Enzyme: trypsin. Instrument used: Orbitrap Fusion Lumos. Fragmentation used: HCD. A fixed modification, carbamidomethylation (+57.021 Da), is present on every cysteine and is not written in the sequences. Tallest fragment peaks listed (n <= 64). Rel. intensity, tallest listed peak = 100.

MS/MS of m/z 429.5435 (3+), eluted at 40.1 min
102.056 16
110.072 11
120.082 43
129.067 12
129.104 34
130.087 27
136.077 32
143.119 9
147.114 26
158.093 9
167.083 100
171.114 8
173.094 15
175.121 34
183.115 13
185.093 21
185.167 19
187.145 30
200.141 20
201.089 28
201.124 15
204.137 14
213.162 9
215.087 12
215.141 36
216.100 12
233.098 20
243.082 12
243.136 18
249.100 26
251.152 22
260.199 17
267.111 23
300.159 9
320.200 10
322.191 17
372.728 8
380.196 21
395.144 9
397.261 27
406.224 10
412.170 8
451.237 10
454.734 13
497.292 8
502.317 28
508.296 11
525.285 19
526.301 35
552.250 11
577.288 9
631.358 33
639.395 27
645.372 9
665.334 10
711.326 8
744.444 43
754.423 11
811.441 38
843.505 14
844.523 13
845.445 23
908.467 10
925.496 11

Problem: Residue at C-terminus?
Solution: Lysine, i.e. K.

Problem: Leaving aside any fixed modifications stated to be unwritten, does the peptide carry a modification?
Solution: No modification to report.

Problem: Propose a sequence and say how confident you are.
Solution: EMTNGDLEHLK, 0.99

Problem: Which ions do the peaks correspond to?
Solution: 147.114: y1 +K, 260.199: y2 +L, 397.261: y3 +H, 526.301: y4 +E, 639.395: y5 +L, 320.200: y5^2+, 754.423: y6 +D, 811.441: y7 +G, 406.224: y7^2+, 925.496: y8 +N, 129.104: y1-H2O, 130.087: y1-NH3, 508.296: y4-H2O, 908.467: y8-NH3, 454.734: y8-NH3^2+, 243.082: b2-H2O, 102.056: a1, 233.098: a2, 380.196: int. LEH, 110.072: imm H

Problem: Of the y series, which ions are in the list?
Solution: y1, y2, y3, y4, y5, y6, y7 and y8.

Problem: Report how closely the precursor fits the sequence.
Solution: Compared with the calculated m/z (429.5397), the error amounts to +8.9 ppm.